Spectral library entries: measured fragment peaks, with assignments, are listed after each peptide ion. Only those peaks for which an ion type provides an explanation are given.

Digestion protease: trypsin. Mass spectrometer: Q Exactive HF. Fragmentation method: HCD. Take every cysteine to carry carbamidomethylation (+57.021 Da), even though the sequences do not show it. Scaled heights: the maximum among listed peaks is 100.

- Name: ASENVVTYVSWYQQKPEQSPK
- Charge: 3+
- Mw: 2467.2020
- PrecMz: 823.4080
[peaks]
101.071(21) <imm Q>
102.055(21) <imm E>
129.102(38) <y1-H2O>
131.082(11) <a2>
136.076(100) <imm Y>
141.066(14) <b2-H2O>
147.113(19) <y1>
159.076(22) <b2>
159.092(31) <imm W>
244.165(29) <y2>
270.108(11) <b3-H2O>
331.196(17) <y3>
402.160(12) <b4>
473.232(18) <a5>
501.232(23) <b5>
685.353(47) <y6>
753.374(19) <y12²⁺>
802.902(14) <y13²⁺>
813.445(13) <y7>
934.967(32) <y15²⁺>
941.492(11) <y8>
984.489(15) <y16²⁺>
984.998(20) <y16²⁺ 13C>
1069.576(16) <y9>
1232.616(18) <y10>
1505.721(13) <y12>
//
Conf.: firm

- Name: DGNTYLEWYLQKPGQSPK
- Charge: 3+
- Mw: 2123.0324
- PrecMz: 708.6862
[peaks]
101.071(42) <imm Q>
129.102(71) <y1-H2O>
130.087(24) <y1-NH3>
136.076(100) <imm Y>
145.061(16) <a2>
147.113(52) <y1>
159.091(64) <imm W>
173.055(22) <b2>
244.165(28) <y2>
283.142(13) <int PGQ>
287.099(17) <b3>
429.214(18) <int LEW>
613.331(69) <y6>
666.357(23) <y11²⁺>
741.426(30) <y7>
787.416(28) <y13²⁺>
868.957(15) <y14²⁺>
869.465(23) <y14²⁺ 13C>
982.569(25) <y9>
1145.625(15) <y10>
//
Conf.: firm

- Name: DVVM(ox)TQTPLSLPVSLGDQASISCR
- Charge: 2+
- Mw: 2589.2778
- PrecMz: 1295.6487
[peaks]
175.119(11) <y1>
187.108(8) <a2>
201.124(4) <int LS>
211.144(6) <int PL>
215.103(21) <b2>
230.114(7) <int TQ>
231.080(9) <int M(ox)T-H2O>
247.111(20) <int VM(ox)>
249.090(7) <int M(ox)T>
280.166(5) <int PLS-H2O>
298.178(5) <int PLS>
313.151(7) <int TQT-H2O>
314.171(32) <b3>
330.148(7) <int VM(ox)T-H2O>
331.162(13) <int TQT>
335.150(7) <y2>
348.159(7) <int VM(ox)T>
359.136(6) <int M(ox)TQ-H2O>
377.148(13) <int M(ox)TQ>
397.209(5) <b4-CH4SO>
422.182(33) <y3>
461.207(25) <b4>
476.216(7) <int VM(ox)TQ>
478.196(12) <int M(ox)TQT>
535.265(9) <y4>
544.245(11) <b5-H2O>
562.252(12) <b5>
622.295(16) <y5>
672.305(5) <b6-H2O>
690.302(4) <b6>
693.336(10) <y6>
727.360(9) <b7-CH4SO>
773.356(18) <b7-H2O>
774.341(6) <b7-NH3>
791.360(27) <b7>
821.390(31) <y7>
936.418(5) <y8>
983.483(4) <b9-H2O>
993.447(28) <y9>
1088.520(5) <b10>
1106.520(11) <y10>
1183.591(6) <b11-H2O>
1193.563(30) <y11>
1389.683(100) <y13>
1502.758(13) <y14>
1589.782(14) <y15>
1799.926(41) <y17>
//
Conf.: firm

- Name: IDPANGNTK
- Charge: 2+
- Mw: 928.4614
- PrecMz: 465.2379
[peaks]
129.102(29) <y1-H2O>
130.086(17) <y1-NH3>
141.102(38) <int PA-CO>
147.113(25) <y1>
169.097(31) <int PA>
172.072(3) <int NG>
185.093(7) <int DP-CO>
201.124(48) <a2>
213.087(4) <int DP>
229.118(31) <b2>
230.150(5) <y2-H2O>
248.161(12) <y2>
283.140(7) <int PAN>
284.124(4) <int DPA>
340.163(3) <int PANG>
342.178(4) <y7-H2O²⁺>
342.669(5) <y7-NH3²⁺>
345.180(3) <y3-NH3>
351.182(100) <y7²⁺>
362.204(7) <y3>
387.163(4) <int NGNT>
419.225(22) <y4>
454.205(6) <int PANGN>
516.240(9) <y5-NH3>
533.269(41) <y5>
586.296(5) <y6-H2O>
587.277(6) <y6-NH3>
604.305(60) <y6>
683.345(5) <y7-H2O>
684.333(7) <y7-NH3>
701.357(54) <y7>
816.386(7) <y8>
//
Conf.: firm

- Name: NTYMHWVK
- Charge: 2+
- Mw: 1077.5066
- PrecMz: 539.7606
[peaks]
104.053(8) <imm M>
110.072(62) <imm H>
129.102(69) <y1-H2O>
130.086(56) <y1-NH3>
136.076(100) <imm Y>
147.113(72) <y1>
159.091(35) <imm W>
188.103(70) <a2>
198.088(22) <b2-H2O>
199.072(8) <b2-NH3>
216.098(42) <b2>
228.170(6) <y2-H2O>
237.123(29) <int TY-CO>
246.181(21) <y2>
247.108(11) <int TY-H2O>
258.161(13) <int WV-CO>
265.119(6) <int TY>
269.106(27) <int MH>
286.155(6) <int WV>
296.151(15) <int HW-CO>
324.145(44) <int HW>
361.151(11) <b3-H2O>
379.161(10) <b3>
423.215(11) <int HWV>
432.169(39) <int YMH>
432.261(34) <y3>
455.186(35) <int MHW>
531.252(8) <p-NH3²⁺>
554.256(10) <int MHWV>
569.320(34) <y4>
618.251(15) <int YMHW>
629.250(6) <b5-H2O>
630.239(5) <b5-NH3>
647.259(7) <b5>
700.361(40) <y5>
863.423(33) <y6>
//
Conf.: firm

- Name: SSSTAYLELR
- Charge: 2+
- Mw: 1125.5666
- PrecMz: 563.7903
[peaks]
102.055(29) <imm E>
136.076(47) <imm Y>
145.097(7) <int TA-CO>
147.076(57) <a2>
155.081(5) <int TA-H2O>
157.061(24) <b2-H2O>
158.092(12) <y1-NH3>
161.092(14) <int ST-CO>
171.076(28) <int ST-H2O>
173.092(8) <int TA>
175.071(45) <b2>
175.119(46) <y1>
189.086(12) <int ST>
207.112(5) <int AY-CO>
235.107(8) <int AY>
243.135(5) <int LE>
244.092(26) <b3-H2O>
249.160(17) <int YL-CO>
271.176(10) <y2-NH3>
277.153(7) <int YL>
288.203(56) <y2>
345.141(11) <b4-H2O>
417.246(23) <y3>
530.329(45) <y4>
693.392(100) <y5>
764.429(73) <y6>
865.476(37) <y7>
952.508(43) <y8>
//
Conf.: firm